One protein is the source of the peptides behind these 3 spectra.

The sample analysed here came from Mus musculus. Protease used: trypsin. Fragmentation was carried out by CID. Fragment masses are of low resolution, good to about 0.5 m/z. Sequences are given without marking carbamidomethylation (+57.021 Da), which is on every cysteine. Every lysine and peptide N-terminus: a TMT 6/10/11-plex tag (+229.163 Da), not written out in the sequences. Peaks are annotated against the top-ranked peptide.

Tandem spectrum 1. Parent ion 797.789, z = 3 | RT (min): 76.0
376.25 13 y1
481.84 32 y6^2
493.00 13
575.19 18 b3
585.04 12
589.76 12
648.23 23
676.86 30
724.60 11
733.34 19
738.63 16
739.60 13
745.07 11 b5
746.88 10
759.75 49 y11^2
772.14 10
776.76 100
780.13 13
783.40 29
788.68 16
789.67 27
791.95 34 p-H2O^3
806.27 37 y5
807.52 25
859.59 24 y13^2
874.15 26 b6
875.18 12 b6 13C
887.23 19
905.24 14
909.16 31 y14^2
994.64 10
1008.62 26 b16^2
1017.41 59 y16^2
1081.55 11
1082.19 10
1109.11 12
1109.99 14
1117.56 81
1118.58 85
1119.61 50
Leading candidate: ESEVAELTVLERPSFVK, near certain

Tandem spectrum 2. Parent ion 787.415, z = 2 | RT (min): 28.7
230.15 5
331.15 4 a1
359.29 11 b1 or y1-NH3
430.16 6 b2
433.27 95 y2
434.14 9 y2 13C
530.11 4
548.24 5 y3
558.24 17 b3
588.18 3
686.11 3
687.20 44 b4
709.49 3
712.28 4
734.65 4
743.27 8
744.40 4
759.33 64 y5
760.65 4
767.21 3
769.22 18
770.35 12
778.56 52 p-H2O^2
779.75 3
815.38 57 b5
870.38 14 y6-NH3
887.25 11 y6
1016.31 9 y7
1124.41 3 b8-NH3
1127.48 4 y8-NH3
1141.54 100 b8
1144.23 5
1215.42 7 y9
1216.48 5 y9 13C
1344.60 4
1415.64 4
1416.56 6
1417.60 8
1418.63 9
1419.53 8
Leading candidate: EAQEQPNDGK, near certain

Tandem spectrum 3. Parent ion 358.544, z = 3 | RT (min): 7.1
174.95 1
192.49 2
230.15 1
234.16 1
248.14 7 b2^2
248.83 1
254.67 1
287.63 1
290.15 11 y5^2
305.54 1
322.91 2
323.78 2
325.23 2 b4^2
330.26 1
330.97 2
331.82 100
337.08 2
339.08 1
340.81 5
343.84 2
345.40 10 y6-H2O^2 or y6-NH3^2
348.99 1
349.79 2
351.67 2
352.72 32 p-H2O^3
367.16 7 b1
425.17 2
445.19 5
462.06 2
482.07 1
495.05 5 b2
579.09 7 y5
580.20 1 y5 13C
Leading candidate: HQPGHLR, near certain

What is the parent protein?
Roundabout homolog 1 (Robo1, O89026).